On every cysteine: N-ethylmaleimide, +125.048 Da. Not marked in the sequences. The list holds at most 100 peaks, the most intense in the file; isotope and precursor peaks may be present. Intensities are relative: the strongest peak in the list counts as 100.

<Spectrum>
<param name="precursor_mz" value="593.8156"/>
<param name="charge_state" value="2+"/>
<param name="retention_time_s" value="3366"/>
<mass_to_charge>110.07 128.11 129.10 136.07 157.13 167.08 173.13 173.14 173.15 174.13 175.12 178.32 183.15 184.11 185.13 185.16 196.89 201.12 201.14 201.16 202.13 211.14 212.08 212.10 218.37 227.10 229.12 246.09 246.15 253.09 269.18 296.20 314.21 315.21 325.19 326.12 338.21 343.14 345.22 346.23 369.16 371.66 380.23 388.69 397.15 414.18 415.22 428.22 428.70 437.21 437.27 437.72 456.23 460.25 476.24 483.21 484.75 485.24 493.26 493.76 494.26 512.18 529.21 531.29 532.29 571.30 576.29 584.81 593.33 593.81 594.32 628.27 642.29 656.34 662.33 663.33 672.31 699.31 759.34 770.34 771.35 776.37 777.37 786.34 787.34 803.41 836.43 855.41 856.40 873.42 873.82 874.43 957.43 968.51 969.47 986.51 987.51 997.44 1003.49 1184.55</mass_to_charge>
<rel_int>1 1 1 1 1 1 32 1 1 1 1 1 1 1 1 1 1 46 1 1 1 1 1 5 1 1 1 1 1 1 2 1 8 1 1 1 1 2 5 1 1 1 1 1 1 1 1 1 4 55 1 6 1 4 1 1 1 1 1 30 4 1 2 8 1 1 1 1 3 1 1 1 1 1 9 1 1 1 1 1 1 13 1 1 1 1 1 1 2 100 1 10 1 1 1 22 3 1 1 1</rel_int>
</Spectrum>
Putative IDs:
1) TVLPNMADVAR (confidence 99%)
PTMs: none
Chemical formula: C50H87N15O16S
Theoretical neutral mass: 1185.6176 Da
Error: -0.8 ppm
Explained intensity: 93%
Bond coverage: 9 of 10
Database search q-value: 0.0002
Observed mass: 1185.617 Da
Residues the ladder does not order: T1-V2
What each peak is: 173.13 a2+, 174.13 a2+ isotope, 175.12 y1+, 183.15 LP-CO internal, 184.11 PN-CO internal, 201.12 b2+, 202.13 b2+ isotope, 211.14 LP internal, 212.10 PN internal, 246.09 NM internal, 246.15 y2+, 296.20 b3-H2O+, 314.21 b3+, 315.21 b3+ isotope, 325.19 LPN internal, 343.14 PNM internal, 345.22 y3+, 346.23 y3+ isotope, 388.69 y7++, 414.18 PNMA internal, 428.70 y8-NH3++, 437.21 y8++, 437.72 y8++ isotope, 456.23 LPNM internal, 460.25 y4+, 484.75 y9-H2O++, 485.24 y9-NH3++, 493.76 y9++, 494.26 y9++ isotope, 529.21 PNMAD internal, 531.29 y5+, 532.29 y5+ isotope, 584.81 precursor-H2O++, 593.81 precursor++, 594.32 precursor++ isotope, 656.34 b6+, 662.33 y6+, 663.33 y6+ isotope, 759.34 y7-NH3+, 776.37 y7+, 777.37 y7+ isotope, 855.41 y8-H2O+, 856.40 y8-NH3+, 873.42 y8+, 874.43 y8+ isotope, 969.47 y9-NH3+, 986.51 y9+, 987.51 y9+ isotope

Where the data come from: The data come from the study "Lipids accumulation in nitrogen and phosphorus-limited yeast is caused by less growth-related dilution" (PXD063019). Species in the dataset: Yarrowia lipolytica and Rhodotorula toruloides. Sample details: strain: IFO0880; material: cells; method: label-free data-dependent acquisition, Orbitrap Fusion Lumos. The digestion used trypsin. Method used for fragmentation: HCD.